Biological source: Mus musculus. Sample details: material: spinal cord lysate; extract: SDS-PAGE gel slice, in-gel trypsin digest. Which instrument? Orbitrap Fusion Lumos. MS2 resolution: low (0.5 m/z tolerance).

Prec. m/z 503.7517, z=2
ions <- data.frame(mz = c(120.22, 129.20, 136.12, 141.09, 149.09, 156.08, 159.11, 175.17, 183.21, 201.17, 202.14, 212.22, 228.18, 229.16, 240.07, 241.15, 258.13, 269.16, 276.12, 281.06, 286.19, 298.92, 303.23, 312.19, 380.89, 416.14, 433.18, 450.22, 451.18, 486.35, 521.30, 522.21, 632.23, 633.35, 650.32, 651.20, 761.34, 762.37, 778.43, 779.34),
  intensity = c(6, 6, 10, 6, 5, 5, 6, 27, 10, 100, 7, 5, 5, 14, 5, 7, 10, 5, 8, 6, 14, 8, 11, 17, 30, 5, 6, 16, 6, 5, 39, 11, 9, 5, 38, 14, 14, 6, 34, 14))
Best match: DLQEAFQR
How sure: 0.90
Modifications: none | Formula: C43H67N13O15 | Matched intensity: 73%
Assignments: y1 = 175.17 | y2 = 303.23 | y3 = 450.22 | y4 = 521.30 | y5 = 650.32 | y6 = 778.43 | b2 = 229.16 | b4 = 486.35 | y2-NH3 = 286.19 | y3-NH3 = 433.18 | y6-NH3 = 761.34 | y6-H2O^2 = 380.89 | a2 = 201.17 | immonium F = 120.22 | y3+i = 451.18 | y4+i = 522.21 | y5+i = 651.20 | y6-NH3+i = 762.37 | y6+i = 779.34